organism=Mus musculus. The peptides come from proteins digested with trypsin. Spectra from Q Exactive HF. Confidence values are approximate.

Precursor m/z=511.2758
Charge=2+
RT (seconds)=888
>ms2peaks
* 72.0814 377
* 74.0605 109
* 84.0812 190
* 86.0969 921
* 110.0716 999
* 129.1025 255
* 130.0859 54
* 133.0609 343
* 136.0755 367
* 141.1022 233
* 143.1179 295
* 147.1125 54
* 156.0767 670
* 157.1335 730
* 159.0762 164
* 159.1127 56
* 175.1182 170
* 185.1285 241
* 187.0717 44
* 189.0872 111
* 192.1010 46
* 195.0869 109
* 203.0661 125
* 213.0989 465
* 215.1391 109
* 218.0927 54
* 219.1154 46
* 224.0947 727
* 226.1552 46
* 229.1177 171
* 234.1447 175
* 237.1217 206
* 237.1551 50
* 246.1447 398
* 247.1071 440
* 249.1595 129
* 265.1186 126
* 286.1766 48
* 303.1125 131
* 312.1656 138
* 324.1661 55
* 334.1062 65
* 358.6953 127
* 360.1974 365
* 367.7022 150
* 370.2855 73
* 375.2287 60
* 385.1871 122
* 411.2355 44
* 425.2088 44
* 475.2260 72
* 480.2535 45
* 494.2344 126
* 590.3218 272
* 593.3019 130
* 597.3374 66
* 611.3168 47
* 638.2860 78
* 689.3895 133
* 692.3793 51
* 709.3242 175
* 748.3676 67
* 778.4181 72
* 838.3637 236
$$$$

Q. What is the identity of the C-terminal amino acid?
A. That is histidine (H).

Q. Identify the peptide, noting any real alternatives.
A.
- TSVHSVVVGH - firm

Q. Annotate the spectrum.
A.
immonium V: 72.0814
a1: 74.0605
immonium H: 110.0716
y1: 156.0767
b2: 189.0872
y2-H2O: 195.0869
y2: 213.0989
int SVV: 286.1766
y3: 312.1656
int SVH: 324.1661
y7-H2O++: 358.6953
y7++: 367.7022
y4: 411.2355
b4: 425.2088
b5-H2O: 494.2344
b6-H2O: 593.3019
y6: 597.3374
b6: 611.3168
b7-H2O: 692.3793

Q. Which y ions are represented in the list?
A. y1, y2, y3, y4, y6 and y7.

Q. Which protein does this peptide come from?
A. Basement membrane-specific heparan sulfate proteoglycan core protein (Hspg2, Q05793), residues 2816 to 2825.

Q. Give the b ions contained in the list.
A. b2, b4 and b6.